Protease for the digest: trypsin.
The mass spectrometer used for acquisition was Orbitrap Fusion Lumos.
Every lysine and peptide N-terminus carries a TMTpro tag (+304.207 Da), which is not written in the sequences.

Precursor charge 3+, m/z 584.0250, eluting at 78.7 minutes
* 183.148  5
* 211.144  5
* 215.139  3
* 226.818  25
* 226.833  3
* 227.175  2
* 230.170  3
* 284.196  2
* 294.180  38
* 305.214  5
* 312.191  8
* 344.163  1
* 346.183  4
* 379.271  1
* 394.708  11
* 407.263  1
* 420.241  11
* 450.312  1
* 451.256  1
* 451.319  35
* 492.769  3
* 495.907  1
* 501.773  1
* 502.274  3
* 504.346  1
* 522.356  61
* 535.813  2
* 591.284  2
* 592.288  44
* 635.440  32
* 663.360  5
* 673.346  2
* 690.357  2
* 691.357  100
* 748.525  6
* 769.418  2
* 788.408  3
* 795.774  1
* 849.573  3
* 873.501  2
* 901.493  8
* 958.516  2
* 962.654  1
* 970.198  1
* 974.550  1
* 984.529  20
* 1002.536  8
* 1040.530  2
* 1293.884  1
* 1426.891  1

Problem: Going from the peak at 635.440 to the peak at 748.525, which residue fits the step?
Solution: A difference of 113.085 is observed; it matches leucine or isoleucine (L/I), residue mass 113.084.

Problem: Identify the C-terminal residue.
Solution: Residue: lysine (K).

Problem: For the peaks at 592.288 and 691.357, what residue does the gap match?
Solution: Observed 99.069, residue mass 99.068, matched to valine (V).

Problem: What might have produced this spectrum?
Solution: N[Deamidated]GDVPLTIIAK (confidence 99%)

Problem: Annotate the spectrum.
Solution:
* 451.32 = y1
* 522.36 = y2
* 635.44 = y3
* 748.53 = y4
* 849.57 = y5
* 962.65 = y6
* 420.24 = b1
* 592.29 = b3
* 691.36 = b4
* 788.41 = b5
* 901.49 = b6
* 1002.54 = b7
* 504.35 = y2-H2O
* 673.35 = b4-H2O
* 984.53 = b7-H2O
* 663.36 = a4
* 873.50 = a6
* 974.55 = a7
* 183.15 = int PL-CO
* 211.14 = int PL
* 215.14 = int LT
* 227.18 = int II
* 294.18 = int PLT-H2O
* 312.19 = int PLT
* 305.21 = intact tag